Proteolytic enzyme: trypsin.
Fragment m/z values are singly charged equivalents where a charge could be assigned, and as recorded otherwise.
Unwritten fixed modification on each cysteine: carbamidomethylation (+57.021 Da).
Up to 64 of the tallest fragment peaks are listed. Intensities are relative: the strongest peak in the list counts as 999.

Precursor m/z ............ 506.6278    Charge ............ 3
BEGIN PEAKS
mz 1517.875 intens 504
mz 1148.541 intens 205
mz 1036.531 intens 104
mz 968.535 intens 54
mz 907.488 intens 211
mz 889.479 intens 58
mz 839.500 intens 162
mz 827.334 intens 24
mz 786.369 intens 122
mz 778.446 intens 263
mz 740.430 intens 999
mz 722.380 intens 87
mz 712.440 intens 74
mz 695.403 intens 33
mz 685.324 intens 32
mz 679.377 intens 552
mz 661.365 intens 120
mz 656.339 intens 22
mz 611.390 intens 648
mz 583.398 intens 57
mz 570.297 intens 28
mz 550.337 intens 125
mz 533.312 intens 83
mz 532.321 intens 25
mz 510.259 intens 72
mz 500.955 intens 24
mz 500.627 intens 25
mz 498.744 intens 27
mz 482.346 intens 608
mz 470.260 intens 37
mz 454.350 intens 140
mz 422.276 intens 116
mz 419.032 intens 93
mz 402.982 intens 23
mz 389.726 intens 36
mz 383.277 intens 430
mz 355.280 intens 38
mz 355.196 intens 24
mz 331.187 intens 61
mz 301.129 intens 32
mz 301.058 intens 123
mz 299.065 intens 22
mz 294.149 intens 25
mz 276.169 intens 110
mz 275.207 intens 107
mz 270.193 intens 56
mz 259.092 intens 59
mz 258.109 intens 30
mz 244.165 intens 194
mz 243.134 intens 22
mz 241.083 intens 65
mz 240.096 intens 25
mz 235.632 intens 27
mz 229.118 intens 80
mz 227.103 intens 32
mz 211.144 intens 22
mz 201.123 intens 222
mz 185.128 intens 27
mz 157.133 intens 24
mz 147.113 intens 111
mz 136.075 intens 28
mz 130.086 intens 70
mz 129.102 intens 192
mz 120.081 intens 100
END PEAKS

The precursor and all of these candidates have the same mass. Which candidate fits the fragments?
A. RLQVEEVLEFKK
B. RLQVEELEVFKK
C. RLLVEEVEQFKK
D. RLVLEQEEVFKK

Answer: C
Per candidate, the matched b and y ions number 4 for A, 4 for B, 16 for C and 8 for D.

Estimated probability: 99%
Ions assigned: 120.081 = immonium F; 129.102 = y1-H2O; 130.086 = y1-NH3; 147.113 = y1; 201.123 = int. VE-CO; 229.118 = int. VE; 240.096 = int. EQ-H2O; 241.083 = int. EE-H2O; 258.109 = int. EQ; 259.092 = int. EE; 270.193 = b2; 275.207 = y2; 276.169 = int. FK; 331.187 = y5-H2O^2; 355.280 = a3; 383.277 = b3; 389.726 = y6^2; 422.276 = y3; 454.350 = a4; 482.346 = b4; 500.627 = precursor-H2O^3; 500.955 = precursor-NH3^3; 510.259 = y8-NH3^2; 532.321 = y4-H2O; 533.312 = y4-NH3; 550.337 = y4; 611.390 = b5; 661.365 = y5-H2O; 679.377 = y5; 712.440 = a6; 740.430 = b6; 778.446 = y6; 839.500 = b7; 889.479 = y7-H2O; 907.488 = y7; 968.535 = b8; 1036.531 = y8; 1517.875 = precursor